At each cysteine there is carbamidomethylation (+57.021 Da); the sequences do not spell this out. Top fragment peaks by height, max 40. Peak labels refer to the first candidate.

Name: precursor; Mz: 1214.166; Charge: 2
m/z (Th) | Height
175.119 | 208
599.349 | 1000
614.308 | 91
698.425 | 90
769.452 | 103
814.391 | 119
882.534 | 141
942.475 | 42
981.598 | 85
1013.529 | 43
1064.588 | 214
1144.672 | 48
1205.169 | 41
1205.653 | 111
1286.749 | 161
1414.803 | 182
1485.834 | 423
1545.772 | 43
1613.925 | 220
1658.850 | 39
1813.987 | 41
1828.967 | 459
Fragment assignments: y1 = 175.119, y5 = 599.349, y6 = 698.425, y7 = 769.452, y8 = 882.534, y9 = 981.598, y10 = 1144.672, y12 = 1286.749, y13 = 1414.803, y14 = 1485.834, y15 = 1613.925, y17 = 1813.987, y20++ = 1064.588, b6 = 614.308, b8 = 814.391, b9 = 942.475, b10 = 1013.529, b15 = 1545.772, b16 = 1658.850, b18 = 1828.967, parent-H2O++ = 1205.169, parent-NH3++ = 1205.653
Match: AIDAKDAEKAQAAYVLAVPVIDR (secure, 99%)
PTMs: none; Calculated mass: 2426.3169 Da; Cleavages seen: 13 of 22; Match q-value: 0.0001; Source protein: Small ribosomal subunit protein bS20 (rpsT, Q88Q95); Position in protein: 38-60; Taxon: Pseudomonas putida; Neutral mass: 2426.317 Da; Order taken from the database: A1-D3, A4-D6, A7-E8, P19-D22

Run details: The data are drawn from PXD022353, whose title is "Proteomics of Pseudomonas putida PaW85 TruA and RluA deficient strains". The sample originates from Pseudomonas putida KT2440. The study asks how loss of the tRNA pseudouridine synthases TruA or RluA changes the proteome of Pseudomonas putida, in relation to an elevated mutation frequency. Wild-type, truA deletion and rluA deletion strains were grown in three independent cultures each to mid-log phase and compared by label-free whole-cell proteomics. Sample conditions: strain: PaW85 (KT2440 isogenic); material: whole cells; genotype: truA deletion; medium: M9 glucose + casamino acids; time: mid-log phase. Enzyme used for proteolysis: trypsin. Tandem mass spectra were obtained on LTQ Orbitrap XL.